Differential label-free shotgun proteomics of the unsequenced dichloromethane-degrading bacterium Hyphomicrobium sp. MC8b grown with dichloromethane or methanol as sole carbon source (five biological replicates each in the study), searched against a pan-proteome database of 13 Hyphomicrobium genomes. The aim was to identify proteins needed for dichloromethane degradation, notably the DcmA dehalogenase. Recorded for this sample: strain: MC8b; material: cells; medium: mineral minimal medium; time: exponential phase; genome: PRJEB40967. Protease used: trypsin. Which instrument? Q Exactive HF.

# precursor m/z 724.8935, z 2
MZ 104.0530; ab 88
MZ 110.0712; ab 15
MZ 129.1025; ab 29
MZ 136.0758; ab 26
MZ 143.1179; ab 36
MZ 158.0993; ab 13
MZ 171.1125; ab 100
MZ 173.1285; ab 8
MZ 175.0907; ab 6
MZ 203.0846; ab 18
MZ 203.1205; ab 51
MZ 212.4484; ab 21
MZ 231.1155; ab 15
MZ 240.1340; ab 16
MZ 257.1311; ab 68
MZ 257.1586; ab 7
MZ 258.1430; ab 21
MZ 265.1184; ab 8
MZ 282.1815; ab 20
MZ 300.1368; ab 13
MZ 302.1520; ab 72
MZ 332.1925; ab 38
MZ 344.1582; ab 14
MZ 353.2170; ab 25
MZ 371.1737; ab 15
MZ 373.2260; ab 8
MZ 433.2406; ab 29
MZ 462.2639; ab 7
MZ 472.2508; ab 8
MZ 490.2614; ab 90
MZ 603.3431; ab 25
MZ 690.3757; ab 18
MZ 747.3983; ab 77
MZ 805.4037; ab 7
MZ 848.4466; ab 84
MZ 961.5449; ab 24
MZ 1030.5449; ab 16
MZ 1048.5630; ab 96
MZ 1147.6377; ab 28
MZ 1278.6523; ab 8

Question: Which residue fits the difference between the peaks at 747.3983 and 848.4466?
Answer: Here the gap is 101.0483, a match for threonine (T) with its residue mass of 101.0477.

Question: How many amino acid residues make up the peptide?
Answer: Residue count: 15.

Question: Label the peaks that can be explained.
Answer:
- y3, 332.19
- y4, 433.24
- y5, 490.26
- y6, 603.34
- y7, 690.38
- y8, 747.40
- y9, 848.45
- y11, 1048.56
- y12, 1147.64
- b2, 171.11
- b3, 302.15
- y1-H2O, 129.10
- y2-H2O, 257.16
- y2-NH3, 258.14
- y5-H2O, 472.25
- y11-H2O, 1030.54
- a2, 143.12
- int AM-CO, 175.09
- int AM, 203.08
- int MV-CO, 203.12
- int MV, 231.12
- int GTGQ, 344.16
- M immonium, 104.05

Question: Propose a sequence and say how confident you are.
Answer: VAMVSLTGSIGTGQK
Probability correct: 99%

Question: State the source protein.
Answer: Aminobutyraldehyde dehydrogenase (SAMN04488557_2568, A0A1I7NL48, Hyphomicrobium facile), residues 218 to 232.

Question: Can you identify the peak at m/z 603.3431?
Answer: The peak at m/z 603.3431 comes from y6, that is, the last 6 residues (IGTGQK), charge 1+.

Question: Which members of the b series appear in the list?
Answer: b2 and b3.

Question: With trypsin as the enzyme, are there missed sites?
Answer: No.